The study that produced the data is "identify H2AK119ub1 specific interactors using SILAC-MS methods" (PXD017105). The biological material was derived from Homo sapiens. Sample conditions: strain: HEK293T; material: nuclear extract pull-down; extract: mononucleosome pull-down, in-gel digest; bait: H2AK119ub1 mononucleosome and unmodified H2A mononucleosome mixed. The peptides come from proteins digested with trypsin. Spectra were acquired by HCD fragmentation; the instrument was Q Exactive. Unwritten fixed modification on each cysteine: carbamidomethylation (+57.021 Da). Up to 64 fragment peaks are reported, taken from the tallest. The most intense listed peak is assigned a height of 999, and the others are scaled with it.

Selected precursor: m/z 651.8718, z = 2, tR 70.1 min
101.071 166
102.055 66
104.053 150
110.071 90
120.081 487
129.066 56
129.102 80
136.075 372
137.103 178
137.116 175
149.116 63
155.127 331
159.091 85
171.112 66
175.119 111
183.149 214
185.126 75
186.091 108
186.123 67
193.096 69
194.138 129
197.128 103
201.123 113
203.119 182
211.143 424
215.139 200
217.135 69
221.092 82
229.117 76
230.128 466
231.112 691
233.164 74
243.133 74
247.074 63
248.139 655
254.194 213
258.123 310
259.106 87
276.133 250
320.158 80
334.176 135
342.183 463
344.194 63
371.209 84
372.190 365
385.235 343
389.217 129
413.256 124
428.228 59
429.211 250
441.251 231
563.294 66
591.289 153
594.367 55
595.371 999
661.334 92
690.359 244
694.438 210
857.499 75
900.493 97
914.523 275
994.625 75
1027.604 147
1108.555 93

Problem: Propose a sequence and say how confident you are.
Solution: QFLGYVPIMVK(+8), probability 0.99

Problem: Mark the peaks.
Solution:
a1	101.071
immonium M	104.053
immonium F	120.081
immonium Y	136.075
y1-H2O	137.116
y1	155.127
int. LG	171.112
int. PI-CO	183.149
int. GY-CO	193.096
int. VP	197.128
int. PI	211.143
int. GY	221.092
a2	248.139
y2	254.194
b2-H2O	258.123
b2-NH3	259.106
b2	276.133
int. GYV	320.158
int. LGY	334.176
int. PIM	342.183
b3-H2O	371.209
b3-NH3	372.190
y3	385.235
b3	389.217
b4-H2O	428.228
b4-NH3	429.211
int. VPIM	441.251
b5-H2O	591.289
y5	595.371
b6-H2O	690.359
y6	694.438
y7	857.499
b8-H2O	900.493
y8	914.523
y9	1027.604

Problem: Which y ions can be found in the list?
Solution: y1, y2, y3, y5, y6, y7, y8 and y9.

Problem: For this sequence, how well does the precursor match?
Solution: Calculation gives m/z 651.8721, hence an error of -0.5 ppm.

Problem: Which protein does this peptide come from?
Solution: DNA-directed RNA polymerase I subunit RPA2 (POLR1B, Q9H9Y6), residues 132 to 142.